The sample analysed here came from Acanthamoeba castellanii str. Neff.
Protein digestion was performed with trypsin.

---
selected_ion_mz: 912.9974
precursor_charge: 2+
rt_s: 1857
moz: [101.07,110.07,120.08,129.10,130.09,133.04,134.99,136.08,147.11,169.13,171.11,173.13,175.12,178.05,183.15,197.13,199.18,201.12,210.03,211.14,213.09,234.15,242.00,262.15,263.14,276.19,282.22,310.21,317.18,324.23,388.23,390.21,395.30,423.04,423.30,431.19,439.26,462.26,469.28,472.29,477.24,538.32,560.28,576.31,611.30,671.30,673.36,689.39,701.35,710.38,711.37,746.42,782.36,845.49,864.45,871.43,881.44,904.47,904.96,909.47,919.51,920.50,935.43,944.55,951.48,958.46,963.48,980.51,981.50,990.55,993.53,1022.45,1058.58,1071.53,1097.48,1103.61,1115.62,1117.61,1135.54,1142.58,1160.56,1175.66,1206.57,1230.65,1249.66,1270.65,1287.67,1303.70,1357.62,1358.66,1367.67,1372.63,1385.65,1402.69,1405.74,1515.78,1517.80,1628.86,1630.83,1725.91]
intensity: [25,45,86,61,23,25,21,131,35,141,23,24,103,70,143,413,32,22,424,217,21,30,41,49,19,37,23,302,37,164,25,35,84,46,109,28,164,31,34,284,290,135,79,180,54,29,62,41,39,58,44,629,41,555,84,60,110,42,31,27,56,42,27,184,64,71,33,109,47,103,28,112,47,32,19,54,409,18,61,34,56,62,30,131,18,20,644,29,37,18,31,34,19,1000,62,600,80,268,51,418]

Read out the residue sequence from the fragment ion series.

Neutral precursor mass: 1823.980 Da, from m/z 912.9974 at charge 2+.

Stepping through the y ions from the C-terminus, beginning from water plus a proton (19.018):
y1 175.12: +156.10 = R
y2 262.15: +87.03 = S
y3 390.21: +128.06 = Q
y4 477.24: +87.03 = S
y5 576.31: +99.07 = V
y6 689.39: +113.08 = L/I
y7 746.42: +57.03 = G
y8 845.49: +99.07 = V
y9 944.55: +99.06 = V
y11 1115.62: +171.07 = a mass that would fit G + N
y12 1230.65: +115.03 = D
y13 1287.67: +57.02 = G
y14 1402.69: +115.02 = D
y15 1515.78: +113.09 = L/I
y16 1628.86: +113.08 = L/I
y17 1725.91: +97.05 = P
MH+ minus the last y ion: 99.08 = V

b ladder as read from the N-terminus, with a proton (1.007) as the base:
b2 197.13: +196.12 = a mass that would fit P + V
b3 310.21: +113.08 = L/I
b4 423.30: +113.09 = L/I
b5 538.32: +115.02 = D
b7 710.38: +172.06 = a mass that would fit D + G
b9 881.44: +171.06 = a mass that would fit G + N
b10 980.51: +99.07 = V

From these steps alone: VPLLDGD[171.06]VVGLVSQSR. Mass does not tell L from I, so L stands for either.

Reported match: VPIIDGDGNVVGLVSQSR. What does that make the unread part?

GN accounts for the 171.06 gap (calc. 171.064).
Total: 1823.974 Da calculated, 1823.980 Da from the precursor.

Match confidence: secure, 99%
Assigned peaks:
y(1) 175.12
y(2) 262.15
y(3) 390.21
y(4) 477.24
y(5) 576.31
y(6) 689.39
y(7) 746.42
y(8) 845.49
y(9) 944.55
y(11) 1115.62
y(12) 1230.65
y(13) 1287.67
y(14) 1402.69
y(15) 1515.78
y(16) 1628.86
y(17) 1725.91
b(2) 197.13
b(3) 310.21
b(4) 423.30
b(5) 538.32
b(7) 710.38
b(9) 881.44
b(10) 980.51
y(13)-NH3 1270.65
b(10)-NH3 963.48
a(2) 169.13
a(3) 282.22
a(4) 395.30
int GL 171.11
int PI-CO 183.15
int PI 211.14
int PII 324.23
int PIID 439.26
int PIIDGD 611.30
Q immonium 101.07